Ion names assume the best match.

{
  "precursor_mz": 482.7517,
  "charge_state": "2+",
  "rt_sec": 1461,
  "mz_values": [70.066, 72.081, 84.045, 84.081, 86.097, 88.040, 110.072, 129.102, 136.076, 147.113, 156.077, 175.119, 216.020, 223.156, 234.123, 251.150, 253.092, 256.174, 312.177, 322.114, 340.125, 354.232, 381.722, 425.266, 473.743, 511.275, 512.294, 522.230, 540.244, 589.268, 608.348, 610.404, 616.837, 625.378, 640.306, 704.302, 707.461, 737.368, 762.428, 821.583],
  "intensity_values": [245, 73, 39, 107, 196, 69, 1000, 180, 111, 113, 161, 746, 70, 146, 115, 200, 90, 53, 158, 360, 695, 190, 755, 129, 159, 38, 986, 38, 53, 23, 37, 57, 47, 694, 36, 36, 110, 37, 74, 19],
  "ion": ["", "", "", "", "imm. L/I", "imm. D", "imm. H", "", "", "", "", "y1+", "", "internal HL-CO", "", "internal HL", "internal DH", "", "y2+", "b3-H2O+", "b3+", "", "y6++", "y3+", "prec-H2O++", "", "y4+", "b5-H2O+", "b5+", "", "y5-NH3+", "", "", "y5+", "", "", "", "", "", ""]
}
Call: SDHLSLHR
Confidence: firm
Modifications: none | Matched intensity: 77% | Bonds covered: 6 of 7 | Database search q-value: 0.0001 | Source protein: Krueppel-like factor 8 (Klf8, Q8BLM0) | Taxon: Mus musculus

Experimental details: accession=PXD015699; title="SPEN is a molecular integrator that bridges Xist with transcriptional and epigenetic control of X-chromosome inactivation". The sample was prepared from Mus musculus. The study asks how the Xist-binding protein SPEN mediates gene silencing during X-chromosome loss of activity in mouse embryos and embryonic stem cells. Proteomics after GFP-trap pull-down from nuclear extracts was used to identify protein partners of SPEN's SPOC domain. Enzyme: trypsin. Mass spectrometer: Q Exactive HF-X. Fragmentation method: HCD.